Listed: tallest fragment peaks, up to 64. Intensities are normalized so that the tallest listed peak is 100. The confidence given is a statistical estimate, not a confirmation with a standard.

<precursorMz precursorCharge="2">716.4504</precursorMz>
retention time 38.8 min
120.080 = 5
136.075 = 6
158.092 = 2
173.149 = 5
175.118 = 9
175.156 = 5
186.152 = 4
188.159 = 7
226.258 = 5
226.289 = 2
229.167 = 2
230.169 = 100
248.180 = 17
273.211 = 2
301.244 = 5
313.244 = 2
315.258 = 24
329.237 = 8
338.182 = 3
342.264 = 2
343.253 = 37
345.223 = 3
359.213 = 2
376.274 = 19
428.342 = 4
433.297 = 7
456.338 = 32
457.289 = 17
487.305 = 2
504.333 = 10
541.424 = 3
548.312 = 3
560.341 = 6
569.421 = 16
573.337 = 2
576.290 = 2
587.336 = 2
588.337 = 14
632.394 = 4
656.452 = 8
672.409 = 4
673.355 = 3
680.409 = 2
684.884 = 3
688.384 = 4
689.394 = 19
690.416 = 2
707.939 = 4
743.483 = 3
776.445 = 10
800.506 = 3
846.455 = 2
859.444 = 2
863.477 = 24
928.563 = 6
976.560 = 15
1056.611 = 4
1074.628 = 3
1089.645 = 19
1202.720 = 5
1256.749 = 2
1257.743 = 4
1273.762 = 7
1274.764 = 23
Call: [TMT6plex]-ILISSGQQK[TMT6plex] (near certain)
Modifications: a TMT 6/10/11-plex tag on the N-terminus and a TMT 6/10/11-plex tag on K9
Molecular formula: C58[13C]8H116N14[15N]2O18
Calculated monoisotopic mass: 1430.8863 Da
Mass error: -0.0 ppm
Matched intensity: 59%
Bond coverage: 8 of 8
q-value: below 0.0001
Protein: A-kinase anchor protein 11 (AKAP11, Q9UKA4)
Residues the ladder does not order: none
Labelled peaks: 230.169 is whole tag, 343.253 is b1, 456.338 is b2, 315.258 is a1, 863.477 is y6, 1089.645 is y8, 376.274 is y1, 569.421 is b3, 976.560 is y7, 776.445 is y5, 504.333 is y2, 656.452 is b4, 928.563 is b7, 707.939 is precursor-NH3++, 428.342 is a2, 632.394 is y3, 541.424 is a3, 800.506 is b6, 743.483 is b5, 487.305 is y2-NH3, 846.455 is y6-NH3

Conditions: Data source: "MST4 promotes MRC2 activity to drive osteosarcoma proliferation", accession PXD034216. Sample source (organism): Homo sapiens. The study examines how the kinase MST4 drives osteosarcoma cell proliferation. SaOS-2 osteosarcoma cells overexpressing MST4 were compared with empty-vector control cells (three dish replicates each) by TMT-labelled quantitative proteomics, with follow-up PRM validation and siRNA knockdown of candidate proteins. Sample details: strain: SaOS-2; material: osteosarcoma cells; tmt mix: MST4 overexpression and empty vector control, three replicates each. Proteolysis was carried out with trypsin. Spectra were recorded on Orbitrap Fusion using HCD fragmentation.